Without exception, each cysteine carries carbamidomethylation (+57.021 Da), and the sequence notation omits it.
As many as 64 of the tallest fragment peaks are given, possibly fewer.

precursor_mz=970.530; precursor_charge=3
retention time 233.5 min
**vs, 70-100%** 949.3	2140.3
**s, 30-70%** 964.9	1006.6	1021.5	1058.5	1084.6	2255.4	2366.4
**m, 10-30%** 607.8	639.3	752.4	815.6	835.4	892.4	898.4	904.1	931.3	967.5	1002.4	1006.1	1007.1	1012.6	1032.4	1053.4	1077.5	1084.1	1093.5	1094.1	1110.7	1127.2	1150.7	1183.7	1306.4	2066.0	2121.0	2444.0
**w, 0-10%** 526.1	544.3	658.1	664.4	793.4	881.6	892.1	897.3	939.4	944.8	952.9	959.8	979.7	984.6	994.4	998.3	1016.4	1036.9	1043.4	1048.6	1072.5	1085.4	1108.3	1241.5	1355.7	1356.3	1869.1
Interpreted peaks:
815.6 → y7
607.8 → y10 2+
664.4 → y11 2+
835.4 → y14 2+
892.4 → y15 2+
949.3 → y16 2+
1006.6 → y17 2+
2140.3 → y18
1127.2 → y19 2+
2366.4 → y20
1183.7 → y20 2+
904.1 → y23 3+
544.3 → b5
1012.6 → b9
1355.7 → b12
526.1 → b5-H2O
639.3 → b6-H2O
752.4 → b7-H2O
881.6 → b8-H2O
994.4 → b9-H2O
984.6 → a9
964.9 → precursor-H2O 3+
Peptide call: ISVDELIELDLDDLIIERPILTMLK 90%
PTMs: none | Intensity explained: 49% | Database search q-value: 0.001 | Precursor neutral mass: 2908.568 Da

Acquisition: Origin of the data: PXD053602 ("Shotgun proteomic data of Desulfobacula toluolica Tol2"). This one is from Desulfobacula toluolica Tol2. The sample: strain: Tol2; material: cells. Enzyme: trypsin. The measurements were made on Bruker Daltonics amaZon series. Fragments were measured at unit resolution, so match them within 0.5 m/z.